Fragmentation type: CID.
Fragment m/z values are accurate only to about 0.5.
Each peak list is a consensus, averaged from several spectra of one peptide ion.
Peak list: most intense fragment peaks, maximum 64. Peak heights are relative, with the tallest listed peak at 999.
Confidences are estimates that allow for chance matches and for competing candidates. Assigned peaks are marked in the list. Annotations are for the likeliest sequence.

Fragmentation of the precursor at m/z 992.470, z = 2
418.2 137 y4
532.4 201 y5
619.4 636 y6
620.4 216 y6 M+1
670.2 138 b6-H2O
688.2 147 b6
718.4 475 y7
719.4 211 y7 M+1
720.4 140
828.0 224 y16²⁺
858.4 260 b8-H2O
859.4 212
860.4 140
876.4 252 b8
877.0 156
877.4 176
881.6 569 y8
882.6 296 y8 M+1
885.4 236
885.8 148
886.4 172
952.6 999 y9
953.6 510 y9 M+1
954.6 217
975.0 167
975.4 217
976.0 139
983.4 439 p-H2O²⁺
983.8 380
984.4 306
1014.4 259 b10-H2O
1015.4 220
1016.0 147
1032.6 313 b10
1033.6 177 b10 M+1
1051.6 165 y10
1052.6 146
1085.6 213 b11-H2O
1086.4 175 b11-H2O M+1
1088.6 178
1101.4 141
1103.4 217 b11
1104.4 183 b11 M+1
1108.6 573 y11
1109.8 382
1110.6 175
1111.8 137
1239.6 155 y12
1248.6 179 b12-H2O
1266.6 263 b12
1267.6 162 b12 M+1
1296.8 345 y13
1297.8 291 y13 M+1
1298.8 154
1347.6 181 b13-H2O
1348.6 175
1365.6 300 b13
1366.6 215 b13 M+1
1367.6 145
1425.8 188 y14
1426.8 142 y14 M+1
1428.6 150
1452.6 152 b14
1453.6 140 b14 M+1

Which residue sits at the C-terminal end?
Lysine (K)

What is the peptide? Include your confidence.
DVDQTEGMGVAYVSNSIAK - 99%

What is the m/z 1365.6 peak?
You are looking at b13 at m/z 1365.6, which corresponds to the first 13 residues (DVDQTEGMGVAYV), charge 1+.

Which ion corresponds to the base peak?
The peak at m/z 952.6 is the ion y9, which here means the last 9 residues (AYVSNSIAK), charge 1+.

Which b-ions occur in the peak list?
b6, b8, b10, b11, b12, b13 and b14.

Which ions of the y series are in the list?
y4, y5, y6, y7, y8, y9, y10, y11, y12, y13, y14 and y16.